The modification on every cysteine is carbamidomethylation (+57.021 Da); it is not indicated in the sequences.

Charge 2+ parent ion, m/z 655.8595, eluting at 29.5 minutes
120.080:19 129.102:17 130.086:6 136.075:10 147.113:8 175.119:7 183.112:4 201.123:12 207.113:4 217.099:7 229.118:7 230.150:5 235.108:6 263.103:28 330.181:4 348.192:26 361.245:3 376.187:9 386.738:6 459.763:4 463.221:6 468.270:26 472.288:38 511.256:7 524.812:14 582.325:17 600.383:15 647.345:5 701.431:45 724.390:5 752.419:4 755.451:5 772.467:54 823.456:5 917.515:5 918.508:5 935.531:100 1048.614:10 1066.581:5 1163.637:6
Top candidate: FDIYATKPLSR - very high
Chemical formula: C61H95N15O17
Precursor mass error: +1.1 ppm
Intensity explained: 85%
Cleavages seen: 8 of 10
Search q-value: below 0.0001
Taxon: Flavobacterium johnsoniae
Measured neutral mass: 1309.704 Da
Ions assigned: 175.119 -> y(1), 472.288 -> y(4), 600.383 -> y(5), 701.431 -> y(6), 772.467 -> y(7), 386.738 -> y(7)(2+), 935.531 -> y(8), 468.270 -> y(8)(2+), 1048.614 -> y(9), 524.812 -> y(9)(2+), 1163.637 -> y(10), 582.325 -> y(10)(2+), 263.103 -> b(2), 376.187 -> b(3), 917.515 -> y(8)-H2O, 918.508 -> y(8)-NH3, 235.108 -> a(2), 348.192 -> a(3), 647.345 -> parent-NH3(2+), 183.112 -> internal LS-H2O, 201.123 -> internal LS, 229.118 -> internal DI, 230.150 -> internal TK, 463.221 -> internal DIYA, 120.080 -> Imm-F, 136.075 -> Imm-Y

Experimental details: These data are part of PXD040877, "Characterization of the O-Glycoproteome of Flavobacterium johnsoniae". Sample source (organism): Flavobacterium johnsoniae UW101. For digestion, trypsin was used. The instrument used was Orbitrap Fusion Lumos.